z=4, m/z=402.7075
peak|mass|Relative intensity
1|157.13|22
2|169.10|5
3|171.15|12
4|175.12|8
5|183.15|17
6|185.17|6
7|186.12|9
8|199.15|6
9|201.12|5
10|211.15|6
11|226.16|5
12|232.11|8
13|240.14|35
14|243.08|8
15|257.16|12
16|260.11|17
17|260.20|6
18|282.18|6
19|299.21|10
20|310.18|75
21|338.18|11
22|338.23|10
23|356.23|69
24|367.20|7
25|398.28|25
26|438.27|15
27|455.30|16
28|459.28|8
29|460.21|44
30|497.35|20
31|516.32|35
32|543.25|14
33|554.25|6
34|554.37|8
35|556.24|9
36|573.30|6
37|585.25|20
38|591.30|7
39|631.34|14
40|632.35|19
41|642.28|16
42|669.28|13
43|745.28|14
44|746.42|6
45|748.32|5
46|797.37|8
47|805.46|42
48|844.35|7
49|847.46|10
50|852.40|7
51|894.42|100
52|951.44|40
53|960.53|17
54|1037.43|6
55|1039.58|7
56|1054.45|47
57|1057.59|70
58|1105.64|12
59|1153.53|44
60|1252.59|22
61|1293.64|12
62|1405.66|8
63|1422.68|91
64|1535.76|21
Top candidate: [+57.0215]-KAVVVC[+57.0215]PKDEDYK, 0.80; else K[+57.0215]AVVVC[+57.0215]PKDEDYK, 0.05
Taxon: Homo sapiens | Precursor neutral mass: 1606.801 Da
Peak identities, taking the likeliest candidate: int VV-28 = 171.15, b1 = 186.12, int VV = 199.15, int PK = 226.16, int VC[+57.0215]-28 = 232.11, b2-17 = 240.14, b2 = 257.16, int VC[+57.0215] = 260.11, y2 = 310.18, b3 = 356.23, b4-17 = 438.27, b4 = 455.30, y4 = 554.25, b5 = 554.37, y5 = 669.28, int PKDEDY = 748.32, y6 = 797.37, y7 = 894.42, y8-17 = 1037.43, y8 = 1054.45, y9 = 1153.53, y10 = 1252.59, y12-17 = 1405.66

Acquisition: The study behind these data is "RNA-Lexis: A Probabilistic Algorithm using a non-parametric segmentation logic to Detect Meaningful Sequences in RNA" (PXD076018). In terms of species, the sample is from Homo sapiens. enzyme=trypsin. Acquisition instrument: Orbitrap Exploris 480. Fragment m/z values are singly charged equivalents where a charge could be assigned, and as recorded otherwise.